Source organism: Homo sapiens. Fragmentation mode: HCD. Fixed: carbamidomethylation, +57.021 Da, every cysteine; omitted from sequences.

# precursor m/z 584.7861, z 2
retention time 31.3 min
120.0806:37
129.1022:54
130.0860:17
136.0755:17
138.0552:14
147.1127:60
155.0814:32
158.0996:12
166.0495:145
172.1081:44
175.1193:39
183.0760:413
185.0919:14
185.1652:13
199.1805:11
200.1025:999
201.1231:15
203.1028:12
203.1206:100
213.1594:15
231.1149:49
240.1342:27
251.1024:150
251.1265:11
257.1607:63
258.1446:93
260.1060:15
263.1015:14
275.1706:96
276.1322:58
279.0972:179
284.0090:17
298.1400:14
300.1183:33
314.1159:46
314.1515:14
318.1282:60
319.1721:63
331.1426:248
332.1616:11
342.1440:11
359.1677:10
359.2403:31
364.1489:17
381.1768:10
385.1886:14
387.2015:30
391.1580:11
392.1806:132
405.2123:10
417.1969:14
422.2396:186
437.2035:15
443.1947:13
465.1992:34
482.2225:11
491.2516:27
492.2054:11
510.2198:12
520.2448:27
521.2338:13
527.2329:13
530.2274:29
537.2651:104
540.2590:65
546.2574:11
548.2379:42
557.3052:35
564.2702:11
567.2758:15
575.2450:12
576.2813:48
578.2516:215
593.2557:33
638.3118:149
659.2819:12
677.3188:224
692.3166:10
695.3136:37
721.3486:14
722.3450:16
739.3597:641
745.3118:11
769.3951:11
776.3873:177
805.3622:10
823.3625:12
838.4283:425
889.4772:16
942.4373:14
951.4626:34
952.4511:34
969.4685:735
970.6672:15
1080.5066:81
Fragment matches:
147.1127	y1
275.1706	y2
422.2396	y3
537.2651	y4
638.3118	y5
739.3597	y6
838.4283	y7
969.4685	y8
200.1025	b2
331.1426	b3
129.1022	y1-H2O
130.0860	y1-NH3
257.1607	y2-H2O
258.1446	y2-NH3
405.2123	y3-NH3
721.3486	y6-H2O
951.4626	y8-H2O
952.4511	y8-NH3
1080.5066	y9-NH3
540.2590	y9-H2O^2+
183.0760	b2-NH3
314.1159	b3-NH3
172.1081	a2
185.0919	int. TT-H2O
201.1231	int. VT
203.1028	int. TT
203.1206	int. MV-CO
231.1149	int. MV
260.1060	int. QM
263.1015	int. DF
276.1322	int. FQ
300.1183	int. TTD-H2O
314.1515	int. MVT-H2O
318.1282	int. TTD
332.1616	int. MVT
364.1489	int. TDF
391.1580	int. DFQ
417.1969	int. VTTD
465.1992	int. TTDF
492.2054	int. TDFQ
120.0806	immonium F
Suggested sequence: AQMVTTDFQK
Probability: 0.99
Also possible: -
PTMs: none; Elemental formula: C50H81N13O17S; Bond coverage: 8 of 9; From protein: Proteasome subunit beta type-3 (PSMB3, P49720); Residues: 32-41; Taxon: Homo sapiens; Measured neutral mass: 1167.558 Da